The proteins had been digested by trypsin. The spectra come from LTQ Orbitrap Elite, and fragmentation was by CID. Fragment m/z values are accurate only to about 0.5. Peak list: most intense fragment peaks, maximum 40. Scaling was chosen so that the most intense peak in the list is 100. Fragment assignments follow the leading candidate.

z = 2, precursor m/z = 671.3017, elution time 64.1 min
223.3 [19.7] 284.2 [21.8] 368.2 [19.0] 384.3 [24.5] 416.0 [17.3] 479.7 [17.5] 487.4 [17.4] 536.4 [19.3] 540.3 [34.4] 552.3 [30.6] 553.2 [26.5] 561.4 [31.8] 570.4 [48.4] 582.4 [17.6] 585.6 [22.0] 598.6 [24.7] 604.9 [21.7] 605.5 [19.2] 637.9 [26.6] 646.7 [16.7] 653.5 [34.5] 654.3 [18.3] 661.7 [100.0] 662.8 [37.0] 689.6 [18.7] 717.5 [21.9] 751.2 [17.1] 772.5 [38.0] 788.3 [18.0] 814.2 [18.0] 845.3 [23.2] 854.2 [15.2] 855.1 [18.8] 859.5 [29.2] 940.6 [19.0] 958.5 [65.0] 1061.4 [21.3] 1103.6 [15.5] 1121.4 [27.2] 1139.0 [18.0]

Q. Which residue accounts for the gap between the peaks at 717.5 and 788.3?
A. Observed difference: 70.8. Matching residue: alanine (A). Residue mass: 71.0.

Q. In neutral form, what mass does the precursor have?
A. First m/z − 1.00728, then × 2: 1340.589 Da.

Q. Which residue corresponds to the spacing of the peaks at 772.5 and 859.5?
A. The gap is 87.0, which matches serine (S), residue mass 87.0.

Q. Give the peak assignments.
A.
368.2,b4+
384.3,y3+
536.4,b6-H2O+
552.3,y5-H2O+
570.4,y5+
717.5,y6+
772.5,b8+
788.3,y7+
845.3,y8+
859.5,b9+
940.6,b10-H2O+
958.5,b10+
1103.6,b11-H2O+

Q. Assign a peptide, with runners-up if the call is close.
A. NGPVEGAFSVYSD - almost certain, 99%

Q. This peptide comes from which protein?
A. Cathepsin B (CTSB, P07858), residues 246 to 258.

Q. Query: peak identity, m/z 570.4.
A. The ion at m/z 570.4 is y5+, corresponding to the last 5 residues (SVYSD), charge 1+.

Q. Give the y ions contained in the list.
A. y3, y5, y6, y7 and y8.